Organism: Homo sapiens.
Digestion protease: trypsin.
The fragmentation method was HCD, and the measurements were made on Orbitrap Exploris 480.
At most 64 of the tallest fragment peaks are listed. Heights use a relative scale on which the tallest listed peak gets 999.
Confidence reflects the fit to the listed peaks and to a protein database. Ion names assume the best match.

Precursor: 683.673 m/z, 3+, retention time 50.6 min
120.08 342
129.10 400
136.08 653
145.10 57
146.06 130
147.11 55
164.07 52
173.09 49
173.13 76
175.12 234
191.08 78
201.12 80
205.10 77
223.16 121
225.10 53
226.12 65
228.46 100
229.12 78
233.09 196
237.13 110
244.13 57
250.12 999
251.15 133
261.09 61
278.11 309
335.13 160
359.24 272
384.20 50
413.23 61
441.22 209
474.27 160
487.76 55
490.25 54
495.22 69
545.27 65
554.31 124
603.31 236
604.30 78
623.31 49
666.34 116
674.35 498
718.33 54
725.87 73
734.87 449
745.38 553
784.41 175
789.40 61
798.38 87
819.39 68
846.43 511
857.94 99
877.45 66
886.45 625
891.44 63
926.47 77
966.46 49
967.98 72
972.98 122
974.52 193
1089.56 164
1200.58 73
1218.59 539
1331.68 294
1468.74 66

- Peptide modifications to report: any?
  No modifications to list.

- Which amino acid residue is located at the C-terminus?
  Residue: arginine (R).

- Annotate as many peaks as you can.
  175.12: y(1)
359.24: y(3)
474.27: y(4)
603.31: y(5)
674.35: y(6)
745.38: y(7)
846.43: y(8)
974.52: y(9)
487.76: y(9)(2+)
1089.56: y(10)
545.27: y(10)(2+)
1218.59: y(11)
1331.68: y(12)
666.34: y(12)(2+)
1468.74: y(13)
734.87: y(13)(2+)
784.41: y(14)(2+)
857.94: y(15)(2+)
886.45: y(16)(2+)
967.98: y(17)(2+)
278.11: b(2)
335.13: b(3)
718.33: b(6)
1200.58: y(11)-H2O
725.87: y(13)-H2O(2+)
877.45: y(16)-H2O(2+)
261.09: b(2)-NH3
250.12: a(2)
145.10: internal TA-CO
173.09: internal TA
205.10: internal GF
223.16: internal HI-CO
237.13: internal VH
244.13: internal DK
251.15: internal HI
384.20: internal FVH
441.22: internal GFVH
495.22: internal HIED
120.08: immonium F
136.08: immonium Y

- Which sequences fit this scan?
  NYGFVHIEDKTAAEDAIR [almost certain]

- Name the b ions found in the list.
  b2, b3 and b6.

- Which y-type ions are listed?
  y1, y3, y4, y5, y6, y7, y8, y9, y10, y11, y12, y13, y14, y15, y16 and y17.

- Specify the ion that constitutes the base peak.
  The peak at m/z 250.12 is the ion a(2), which here means the first 2 residues (NY), charge 1+, minus CO.